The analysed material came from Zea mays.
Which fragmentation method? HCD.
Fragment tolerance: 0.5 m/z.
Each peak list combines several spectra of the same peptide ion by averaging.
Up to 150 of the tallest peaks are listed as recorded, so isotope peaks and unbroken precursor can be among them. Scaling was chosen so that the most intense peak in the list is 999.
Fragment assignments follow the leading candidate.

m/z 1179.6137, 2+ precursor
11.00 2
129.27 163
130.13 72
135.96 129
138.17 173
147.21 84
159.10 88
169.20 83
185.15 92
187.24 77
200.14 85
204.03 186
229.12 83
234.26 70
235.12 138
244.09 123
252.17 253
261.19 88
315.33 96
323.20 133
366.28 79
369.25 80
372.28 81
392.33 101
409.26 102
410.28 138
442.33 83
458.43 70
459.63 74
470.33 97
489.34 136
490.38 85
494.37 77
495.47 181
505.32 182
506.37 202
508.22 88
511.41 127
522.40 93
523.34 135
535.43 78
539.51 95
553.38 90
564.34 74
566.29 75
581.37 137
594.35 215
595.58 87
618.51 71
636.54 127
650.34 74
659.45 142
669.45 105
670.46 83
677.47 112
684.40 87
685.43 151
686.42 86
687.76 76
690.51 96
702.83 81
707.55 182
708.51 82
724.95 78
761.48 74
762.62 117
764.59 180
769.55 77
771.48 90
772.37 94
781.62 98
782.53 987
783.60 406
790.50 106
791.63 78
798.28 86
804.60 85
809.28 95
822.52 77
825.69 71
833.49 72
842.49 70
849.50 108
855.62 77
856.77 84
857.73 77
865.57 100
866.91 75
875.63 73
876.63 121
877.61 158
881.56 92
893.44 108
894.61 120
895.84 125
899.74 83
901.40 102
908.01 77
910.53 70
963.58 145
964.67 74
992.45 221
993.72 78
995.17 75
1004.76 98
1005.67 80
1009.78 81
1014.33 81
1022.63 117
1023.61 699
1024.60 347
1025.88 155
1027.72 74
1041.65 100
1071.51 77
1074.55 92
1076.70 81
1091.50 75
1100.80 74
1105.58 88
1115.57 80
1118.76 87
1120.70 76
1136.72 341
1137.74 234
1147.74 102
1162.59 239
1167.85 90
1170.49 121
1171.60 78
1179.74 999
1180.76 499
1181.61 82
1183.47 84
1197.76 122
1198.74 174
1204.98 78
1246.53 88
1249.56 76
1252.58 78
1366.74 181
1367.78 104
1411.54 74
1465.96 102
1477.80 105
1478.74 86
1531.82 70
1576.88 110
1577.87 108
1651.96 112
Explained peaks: 147.21 is y1; 261.19 is y2; 489.34 is y4; 685.43 is y6; 782.53 is y7; 881.56 is y8; 1252.58 is y11; 1366.74 is y13; 1651.96 is y15; 252.17 is b2; 323.20 is b3; 410.28 is b4; 523.34 is b5; 594.35 is b6; 707.55 is b7; 893.44 is b8; 1477.80 is b14; 1576.88 is b15; 1120.70 is y10-18; 234.26 is b2-18; 235.12 is b2-17; 505.32 is b5-18; 506.37 is b5-17; 875.63 is b8-18; 566.29 is a6; 865.57 is a8; 159.10 is imm W; 686.42 is y6 M+1; 708.51 is b7 M+1; 783.60 is y7 M+1; 1367.78 is y13 M+1; 1478.74 is b14 M+1; 1577.87 is b15 M+1
Call: NHASLALWVGGNEQVPPVDINK 99%
Calculated mass: 2357.2128 Da; Matched intensity: 27%; Residues the ladder does not order: N1-H2, N12-Q14, P17-V18, D19-I20